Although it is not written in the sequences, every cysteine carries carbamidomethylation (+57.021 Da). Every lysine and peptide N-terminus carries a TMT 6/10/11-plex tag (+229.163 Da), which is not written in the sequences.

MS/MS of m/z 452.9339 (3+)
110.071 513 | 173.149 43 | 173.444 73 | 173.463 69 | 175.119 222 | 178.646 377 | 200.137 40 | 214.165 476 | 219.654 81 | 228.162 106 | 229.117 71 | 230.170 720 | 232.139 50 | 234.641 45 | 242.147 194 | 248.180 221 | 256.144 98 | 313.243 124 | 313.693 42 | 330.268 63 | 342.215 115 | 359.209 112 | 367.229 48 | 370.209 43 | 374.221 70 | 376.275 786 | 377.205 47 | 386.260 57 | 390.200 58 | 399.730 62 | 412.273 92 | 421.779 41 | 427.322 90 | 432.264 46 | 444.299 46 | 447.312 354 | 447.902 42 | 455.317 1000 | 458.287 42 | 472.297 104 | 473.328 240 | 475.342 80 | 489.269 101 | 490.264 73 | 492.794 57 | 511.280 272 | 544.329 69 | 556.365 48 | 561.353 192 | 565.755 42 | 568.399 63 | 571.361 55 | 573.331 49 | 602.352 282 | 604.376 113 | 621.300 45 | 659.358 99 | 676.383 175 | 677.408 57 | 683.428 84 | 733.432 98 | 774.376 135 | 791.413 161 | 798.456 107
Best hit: GSHLEEVK
Certainty: 98%
PTMs: only the fixed ones
Chemical formula: C54[13C]8H103N13[15N]2O18
Theoretical neutral mass: 1355.7815 Da
Precursor error: -1.2 ppm
Matched intensity: 29%
Bond coverage: 6 of 7
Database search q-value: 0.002
Residues the ladder does not order: G1-S2
Fragment annotation: 376.275 -> y1; 475.342 -> y2; 604.376 -> y3; 733.432 -> y4; 374.221 -> b2; 511.280 -> b3; 256.144 -> b3^2; 377.205 -> b5^2; 110.071 -> H immonium; 230.170 -> cleaved tag

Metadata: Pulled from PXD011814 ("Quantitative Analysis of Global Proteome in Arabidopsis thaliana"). Sample organism: Arabidopsis thaliana. Sample details: material: seedling. Proteins were proteolysed with trypsin. Fragment spectra were generated by HCD and measured on Q Exactive.